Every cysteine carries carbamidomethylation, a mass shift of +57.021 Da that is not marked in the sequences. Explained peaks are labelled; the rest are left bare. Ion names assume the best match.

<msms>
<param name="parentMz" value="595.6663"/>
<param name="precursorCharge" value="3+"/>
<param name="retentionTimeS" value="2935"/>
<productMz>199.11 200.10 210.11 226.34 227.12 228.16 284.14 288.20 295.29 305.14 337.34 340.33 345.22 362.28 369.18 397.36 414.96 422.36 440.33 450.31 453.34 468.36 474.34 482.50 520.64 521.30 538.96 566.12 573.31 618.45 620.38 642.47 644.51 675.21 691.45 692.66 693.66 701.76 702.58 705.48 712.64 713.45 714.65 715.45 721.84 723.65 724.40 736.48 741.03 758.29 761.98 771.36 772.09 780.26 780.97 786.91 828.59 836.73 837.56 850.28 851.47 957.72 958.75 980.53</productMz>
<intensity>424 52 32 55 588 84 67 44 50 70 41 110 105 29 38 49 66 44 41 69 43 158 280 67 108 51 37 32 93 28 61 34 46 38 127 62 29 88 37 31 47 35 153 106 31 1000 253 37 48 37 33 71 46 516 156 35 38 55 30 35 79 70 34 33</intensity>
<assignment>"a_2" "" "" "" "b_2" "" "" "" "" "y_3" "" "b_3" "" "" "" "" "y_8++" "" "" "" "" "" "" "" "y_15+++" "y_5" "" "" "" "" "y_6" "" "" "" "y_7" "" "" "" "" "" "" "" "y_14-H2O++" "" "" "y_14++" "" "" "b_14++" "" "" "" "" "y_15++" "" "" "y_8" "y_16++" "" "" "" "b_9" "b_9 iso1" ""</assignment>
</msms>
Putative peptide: LLLPGELAKHAVSEGTK with a sodium ion in place of a proton (+21.982 Da); the site is not settled (confidence 90%)

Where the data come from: organism=Ovis aries. Sample conditions: strain: Ile-de-France; material: granulosa cells from preovulatory follicles; fraction: gel band 4. The peptides result from digestion with trypsin. What were the spectra measured on? LTQ Orbitrap Velos. Fragment masses are of low resolution, good to about 0.5 m/z.